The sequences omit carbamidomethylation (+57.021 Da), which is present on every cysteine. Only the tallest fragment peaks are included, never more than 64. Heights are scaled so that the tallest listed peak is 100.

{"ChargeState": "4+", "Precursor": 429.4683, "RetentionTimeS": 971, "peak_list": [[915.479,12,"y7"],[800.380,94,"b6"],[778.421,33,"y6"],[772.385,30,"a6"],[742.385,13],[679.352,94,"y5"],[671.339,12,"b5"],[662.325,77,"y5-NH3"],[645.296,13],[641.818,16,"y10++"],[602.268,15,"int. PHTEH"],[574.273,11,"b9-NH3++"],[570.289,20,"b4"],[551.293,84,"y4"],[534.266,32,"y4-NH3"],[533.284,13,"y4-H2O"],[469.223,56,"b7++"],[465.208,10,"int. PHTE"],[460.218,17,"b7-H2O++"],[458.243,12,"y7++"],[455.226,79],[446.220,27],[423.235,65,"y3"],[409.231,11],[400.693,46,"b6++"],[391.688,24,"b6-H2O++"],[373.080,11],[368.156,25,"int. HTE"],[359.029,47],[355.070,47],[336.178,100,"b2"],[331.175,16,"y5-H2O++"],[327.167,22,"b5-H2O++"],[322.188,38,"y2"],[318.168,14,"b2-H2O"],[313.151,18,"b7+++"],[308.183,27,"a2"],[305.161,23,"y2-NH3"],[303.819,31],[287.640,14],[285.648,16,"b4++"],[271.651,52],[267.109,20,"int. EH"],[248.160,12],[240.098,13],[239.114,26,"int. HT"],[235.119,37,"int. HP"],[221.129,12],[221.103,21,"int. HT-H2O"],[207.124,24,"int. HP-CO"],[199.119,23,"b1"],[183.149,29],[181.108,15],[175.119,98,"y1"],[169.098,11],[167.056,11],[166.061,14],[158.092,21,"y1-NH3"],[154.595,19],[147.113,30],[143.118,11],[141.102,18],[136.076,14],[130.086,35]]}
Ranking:
1) (ac)-RHPHTEHVQQTFR	firm, 99%
PTMs: acetylation on the N-terminus
Calculated monoisotopic mass: 1713.8448 Da
Explained intensity: 70%
Cleavages seen: 12 of 12
From protein: Heat shock protein beta-7 (HSPB7, Q9UBY9)
Order taken from the database: none

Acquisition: Sampled organism(s): Homo sapiens. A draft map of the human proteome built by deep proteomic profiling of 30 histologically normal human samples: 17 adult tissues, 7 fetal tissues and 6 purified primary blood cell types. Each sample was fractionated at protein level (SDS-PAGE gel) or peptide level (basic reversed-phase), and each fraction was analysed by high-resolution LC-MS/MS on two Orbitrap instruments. Sample conditions: clinical group: histologically normal; time: fetal; material: heart; extract: SDS-PAGE gel protein fractionation; method: gel fractionation, LTQ Orbitrap Velos; fraction: 22. Peptides were generated by digestion with trypsin. The fragmentation method was HCD.